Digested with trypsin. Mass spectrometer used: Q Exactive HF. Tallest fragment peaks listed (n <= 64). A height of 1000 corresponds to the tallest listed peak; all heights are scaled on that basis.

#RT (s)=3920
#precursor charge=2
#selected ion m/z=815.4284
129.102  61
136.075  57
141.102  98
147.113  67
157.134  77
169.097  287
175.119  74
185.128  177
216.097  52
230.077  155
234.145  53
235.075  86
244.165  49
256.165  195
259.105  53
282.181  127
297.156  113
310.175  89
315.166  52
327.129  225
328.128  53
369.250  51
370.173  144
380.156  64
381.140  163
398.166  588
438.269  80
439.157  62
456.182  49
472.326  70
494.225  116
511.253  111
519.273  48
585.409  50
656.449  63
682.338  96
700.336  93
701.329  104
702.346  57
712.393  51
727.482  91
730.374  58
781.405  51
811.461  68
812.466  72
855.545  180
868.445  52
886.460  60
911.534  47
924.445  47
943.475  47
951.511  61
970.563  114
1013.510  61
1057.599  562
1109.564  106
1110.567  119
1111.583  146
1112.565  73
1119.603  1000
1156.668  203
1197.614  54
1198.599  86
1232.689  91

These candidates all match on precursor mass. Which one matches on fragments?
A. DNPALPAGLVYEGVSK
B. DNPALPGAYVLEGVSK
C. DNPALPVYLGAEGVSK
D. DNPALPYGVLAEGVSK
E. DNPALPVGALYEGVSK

Option A: DNPALPAGLVYEGVSK. The matched b and y ions number 13 for A, 10 for B, 10 for C, 10 for D and 11 for E.

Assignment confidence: near certain, 99%
Fragment assignments:
129.102 → y1-H2O
136.075 → immonium Y
141.102 → internal PA-CO
147.113 → y1
157.134 → internal AL-CO
169.097 → internal PA
185.128 → internal AL
230.077 → b2
234.145 → y2
282.181 → internal PAL
327.129 → b3
370.173 → a4
380.156 → b4-H2O
381.140 → b4-NH3
398.166 → b4
438.269 → internal PAGLV
494.225 → b5-NH3
511.253 → b5
519.273 → y5
682.338 → y6
781.405 → y7
951.511 → y9
1111.583 → b11
1119.603 → y11
1232.689 → y12